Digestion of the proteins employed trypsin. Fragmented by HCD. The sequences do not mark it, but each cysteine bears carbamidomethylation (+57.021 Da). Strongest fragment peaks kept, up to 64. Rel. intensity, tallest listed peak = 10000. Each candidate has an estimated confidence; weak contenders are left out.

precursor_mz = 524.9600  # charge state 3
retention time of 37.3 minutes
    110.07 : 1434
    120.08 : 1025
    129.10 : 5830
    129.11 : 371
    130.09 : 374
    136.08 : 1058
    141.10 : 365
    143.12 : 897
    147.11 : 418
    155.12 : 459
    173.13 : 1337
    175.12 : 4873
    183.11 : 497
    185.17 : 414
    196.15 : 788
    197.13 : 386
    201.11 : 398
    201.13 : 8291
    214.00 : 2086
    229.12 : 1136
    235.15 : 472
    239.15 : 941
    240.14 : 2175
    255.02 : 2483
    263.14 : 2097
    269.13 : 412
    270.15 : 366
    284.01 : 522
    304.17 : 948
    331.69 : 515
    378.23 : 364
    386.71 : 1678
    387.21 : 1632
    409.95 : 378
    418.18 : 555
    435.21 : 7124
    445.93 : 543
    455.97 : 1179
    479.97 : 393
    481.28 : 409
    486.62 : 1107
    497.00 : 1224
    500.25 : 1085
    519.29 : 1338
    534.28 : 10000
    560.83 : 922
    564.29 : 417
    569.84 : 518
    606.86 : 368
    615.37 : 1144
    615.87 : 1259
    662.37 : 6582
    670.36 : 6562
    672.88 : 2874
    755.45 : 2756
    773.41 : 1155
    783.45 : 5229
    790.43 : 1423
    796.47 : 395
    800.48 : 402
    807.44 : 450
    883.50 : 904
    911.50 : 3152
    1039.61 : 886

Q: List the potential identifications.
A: DIDRLGIQKVMER
Posterior probability: 0.99
Alternatives: n/a

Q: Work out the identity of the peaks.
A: y4 at 534.28; a2 at 201.13; y3 at 435.21; y5 at 662.37; b6 at 670.36; b7 at 783.45; y1 at 175.12; b8 at 911.50; y11++ at 672.88; a7 at 755.45; y6-H2O++ at 386.71; y6-NH3++ at 387.21; y6 at 790.43; precursor-NH3+++ at 519.29; y10++ isotope at 615.87; y6-NH3 at 773.41; y10++ at 615.37; b2 at 229.12; y12+++ at 486.62; b4 at 500.25; y2 at 304.17; b10-H2O++ at 560.83; b9 at 1039.61; y3-NH3 at 418.18; b10++ at 569.84; y5++ at 331.69; y10-NH3++ at 606.86